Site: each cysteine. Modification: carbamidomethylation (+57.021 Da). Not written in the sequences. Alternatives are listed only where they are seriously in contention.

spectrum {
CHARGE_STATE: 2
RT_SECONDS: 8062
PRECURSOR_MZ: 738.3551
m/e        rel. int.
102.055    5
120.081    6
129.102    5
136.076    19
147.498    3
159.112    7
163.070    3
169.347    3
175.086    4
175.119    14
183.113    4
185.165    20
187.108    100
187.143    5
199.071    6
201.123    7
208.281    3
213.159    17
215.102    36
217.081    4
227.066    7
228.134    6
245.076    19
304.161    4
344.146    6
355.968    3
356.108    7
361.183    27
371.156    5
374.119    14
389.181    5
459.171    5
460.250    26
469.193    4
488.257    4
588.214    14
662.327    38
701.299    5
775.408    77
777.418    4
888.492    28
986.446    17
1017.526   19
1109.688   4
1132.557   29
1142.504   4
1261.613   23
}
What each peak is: 187.108 a2, 775.408 y6, 662.327 y5, 215.102 b2, 1132.557 y9, 888.492 y7, 361.183 y3, 460.250 y4, 1261.613 y10, 1017.526 y8, 245.076 ED internal, 175.119 y1, 374.119 EDE internal, 588.214 b5, 356.108 EDE-H2O internal, 227.066 ED-H2O internal, 344.146 b3, 459.171 b4, 102.055 imm E, 701.299 b6, 304.161 y2, 217.081 ED-CO internal
Candidate: DVEDEILW[Oxidation]VGER (0.90)
Modified residues: oxidation on W8
Molecular formula: C64H98N16O24
Matched intensity: 75%
Backbone bonds with an ion: 10 of 11
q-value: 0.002
From protein: Spectrin beta chain, non-erythrocytic 1 (Sptbn1, Q62261)
Protein positions: 1493-1504
Precursor neutral mass: 1474.696 Da
Order not fixed by the main ion series: D1-V2

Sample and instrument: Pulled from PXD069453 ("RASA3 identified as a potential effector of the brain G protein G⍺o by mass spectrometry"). The sample is from Mus musculus. The proteins underwent trypsin digestion. Instrument = Q Exactive Plus; fragmentation = HCD.